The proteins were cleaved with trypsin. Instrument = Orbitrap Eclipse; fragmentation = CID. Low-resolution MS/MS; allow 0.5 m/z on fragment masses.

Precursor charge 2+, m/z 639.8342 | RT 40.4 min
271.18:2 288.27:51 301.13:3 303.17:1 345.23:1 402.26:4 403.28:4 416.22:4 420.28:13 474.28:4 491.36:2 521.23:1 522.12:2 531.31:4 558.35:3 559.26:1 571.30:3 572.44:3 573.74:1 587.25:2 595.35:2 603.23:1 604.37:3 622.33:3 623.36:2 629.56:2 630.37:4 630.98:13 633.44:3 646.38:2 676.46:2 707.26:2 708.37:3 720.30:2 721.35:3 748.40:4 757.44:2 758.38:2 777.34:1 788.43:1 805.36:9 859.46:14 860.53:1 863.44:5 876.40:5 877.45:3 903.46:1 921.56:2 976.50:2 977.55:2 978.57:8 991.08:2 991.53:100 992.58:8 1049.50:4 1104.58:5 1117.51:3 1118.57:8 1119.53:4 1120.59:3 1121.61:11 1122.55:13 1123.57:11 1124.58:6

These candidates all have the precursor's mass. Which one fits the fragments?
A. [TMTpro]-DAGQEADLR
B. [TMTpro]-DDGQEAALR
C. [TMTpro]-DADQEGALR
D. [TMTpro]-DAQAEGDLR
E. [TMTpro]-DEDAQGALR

Answer: A
Per candidate, the matched b and y ions number 13 for A, 7 for B, 9 for C, 9 for D and 7 for E.

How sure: high
Assigned peaks: y2-NH3+ (271.18), y2+ (288.27), y3+ (403.28), b1+ (420.28), y4+ (474.28), b2+ (491.36), b3-NH3+ (531.31), prec-H2O++ (630.98), b5+ (805.36), y8+ (859.46), y8+ isotope (860.53), b6+ (876.40), b6+ isotope (877.45), b7+ (991.53), b7+ isotope (992.58), b8+ (1104.58)